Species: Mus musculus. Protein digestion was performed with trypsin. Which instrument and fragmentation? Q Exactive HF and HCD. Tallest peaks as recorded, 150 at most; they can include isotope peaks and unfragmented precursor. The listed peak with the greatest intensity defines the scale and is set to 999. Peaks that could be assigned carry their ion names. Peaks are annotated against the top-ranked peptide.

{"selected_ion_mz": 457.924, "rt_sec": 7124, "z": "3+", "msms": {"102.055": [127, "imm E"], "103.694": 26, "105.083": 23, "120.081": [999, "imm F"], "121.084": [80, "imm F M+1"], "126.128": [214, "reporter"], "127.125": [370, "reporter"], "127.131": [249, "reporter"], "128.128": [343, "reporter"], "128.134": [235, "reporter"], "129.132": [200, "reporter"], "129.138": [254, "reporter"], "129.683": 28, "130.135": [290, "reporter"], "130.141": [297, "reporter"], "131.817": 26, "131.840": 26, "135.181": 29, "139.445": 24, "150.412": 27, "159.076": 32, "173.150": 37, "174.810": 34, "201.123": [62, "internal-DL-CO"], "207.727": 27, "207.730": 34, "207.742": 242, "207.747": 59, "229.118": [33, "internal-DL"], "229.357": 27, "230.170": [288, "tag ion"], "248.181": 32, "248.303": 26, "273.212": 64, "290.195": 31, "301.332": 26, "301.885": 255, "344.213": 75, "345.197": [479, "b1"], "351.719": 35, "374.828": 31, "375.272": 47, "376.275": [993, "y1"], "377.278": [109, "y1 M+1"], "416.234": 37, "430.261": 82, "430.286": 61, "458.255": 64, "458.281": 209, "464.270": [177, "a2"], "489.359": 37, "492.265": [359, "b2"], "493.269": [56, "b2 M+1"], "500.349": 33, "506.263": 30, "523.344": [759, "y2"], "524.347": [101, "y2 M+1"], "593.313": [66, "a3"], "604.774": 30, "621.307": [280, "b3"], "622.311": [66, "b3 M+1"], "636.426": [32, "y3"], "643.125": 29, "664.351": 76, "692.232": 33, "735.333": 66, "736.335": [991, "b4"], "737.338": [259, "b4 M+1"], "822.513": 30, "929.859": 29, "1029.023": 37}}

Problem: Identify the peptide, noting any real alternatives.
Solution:
1. (+229.16)-DFEDLFK(+229.16) | 0.99

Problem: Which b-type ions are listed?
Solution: b1, b2, b3 and b4.

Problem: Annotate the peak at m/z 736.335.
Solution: The peak at m/z 736.335 is the ion b4, which here means the first 4 residues (DFED), charge 1+.

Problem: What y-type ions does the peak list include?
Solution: y1, y2 and y3.

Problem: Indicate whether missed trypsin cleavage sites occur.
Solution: Zero.